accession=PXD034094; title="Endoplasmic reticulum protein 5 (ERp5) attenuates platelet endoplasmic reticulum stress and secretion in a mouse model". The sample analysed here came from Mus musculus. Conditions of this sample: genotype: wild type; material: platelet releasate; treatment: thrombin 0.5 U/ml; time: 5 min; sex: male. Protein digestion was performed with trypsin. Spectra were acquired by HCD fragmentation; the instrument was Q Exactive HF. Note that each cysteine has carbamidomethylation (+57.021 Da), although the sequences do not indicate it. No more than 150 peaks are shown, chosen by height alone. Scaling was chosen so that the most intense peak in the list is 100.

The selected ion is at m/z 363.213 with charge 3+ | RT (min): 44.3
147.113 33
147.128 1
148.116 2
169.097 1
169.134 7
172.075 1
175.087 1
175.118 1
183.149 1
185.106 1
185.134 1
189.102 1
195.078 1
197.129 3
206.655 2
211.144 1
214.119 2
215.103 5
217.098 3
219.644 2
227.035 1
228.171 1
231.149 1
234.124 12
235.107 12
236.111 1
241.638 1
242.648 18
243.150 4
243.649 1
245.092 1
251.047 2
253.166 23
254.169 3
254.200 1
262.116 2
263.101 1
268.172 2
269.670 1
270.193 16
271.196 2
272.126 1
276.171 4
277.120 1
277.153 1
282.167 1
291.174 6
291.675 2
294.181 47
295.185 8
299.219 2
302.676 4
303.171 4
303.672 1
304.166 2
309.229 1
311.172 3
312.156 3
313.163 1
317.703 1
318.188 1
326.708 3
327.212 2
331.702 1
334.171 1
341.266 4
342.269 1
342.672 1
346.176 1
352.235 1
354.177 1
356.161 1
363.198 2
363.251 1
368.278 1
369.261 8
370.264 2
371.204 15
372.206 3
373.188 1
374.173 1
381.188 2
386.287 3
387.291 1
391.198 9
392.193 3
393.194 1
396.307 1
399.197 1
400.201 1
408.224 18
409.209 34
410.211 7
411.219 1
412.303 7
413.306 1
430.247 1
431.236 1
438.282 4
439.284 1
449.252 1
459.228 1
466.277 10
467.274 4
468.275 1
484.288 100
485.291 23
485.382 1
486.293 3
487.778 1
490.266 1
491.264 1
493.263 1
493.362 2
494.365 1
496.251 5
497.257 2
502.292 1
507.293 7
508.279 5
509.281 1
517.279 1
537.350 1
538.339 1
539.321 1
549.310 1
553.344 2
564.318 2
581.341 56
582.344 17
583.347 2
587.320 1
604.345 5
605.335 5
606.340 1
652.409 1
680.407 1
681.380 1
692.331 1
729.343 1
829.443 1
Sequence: LRVDPVNFK
Estimated confidence: 99%
PTMs: none | Explained intensity: 74% | Bonds covered: 8 of 8 | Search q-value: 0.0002
Peak identities: y1 at 147.113; y2 at 294.181; y3 at 408.224; y4 at 507.293; y5 at 604.345; y5++ at 302.676; y8++ at 487.778; b2 at 270.193; b3 at 369.261; b3++ at 185.134; b4 at 484.288; b4++ at 242.648; b5 at 581.341; b5++ at 291.174; b6 at 680.407; y2-H2O at 276.171; y2-NH3 at 277.153; y3-NH3 at 391.198; y4-NH3 at 490.266; y5-NH3 at 587.320; b2-NH3 at 253.166; b3-NH3 at 352.235; b4-H2O at 466.277; b5-NH3 at 564.318; b5-H2O++ at 282.167; b6-H2O++ at 331.702; a3 at 341.266; a5 at 553.344; int PV-CO at 169.134; int PV at 197.129; int VN at 214.119; int VD at 215.103; int NF-CO at 234.124; int NF at 262.116; int PVN at 311.172; int VDP at 312.156; int RVD at 371.204; y1 iso1 at 148.116; b4++ iso1 at 243.150; b4++ iso2 at 243.649; b2-NH3 iso1 at 254.169; b2 iso1 at 271.196; b5++ iso1 at 291.675; y2 iso1 at 295.185; a3 iso1 at 342.269; b3 iso1 at 370.264; int RVD iso1 at 372.206; b4 iso1 at 485.291; b4 iso2 at 486.293; b5 iso1 at 582.344; b5 iso2 at 583.347